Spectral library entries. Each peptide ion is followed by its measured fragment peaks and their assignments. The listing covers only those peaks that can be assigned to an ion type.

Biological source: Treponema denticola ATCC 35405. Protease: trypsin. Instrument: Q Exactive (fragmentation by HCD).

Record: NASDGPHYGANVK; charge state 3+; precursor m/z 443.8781
    129.102; 100 y1-H2O
    147.113; 46 y1
    130.086; 43 y1-NH3
    136.076; 35 imm Y
    158.093; 34 a2
    651.347; 18 y6
    488.283; 15 y5
    394.707; 12 y7^2
    471.744; 9 y9^2
    186.088; 9 b2
    246.181; 8 y2
    788.401; 6 y7
Confidence: very high, 99%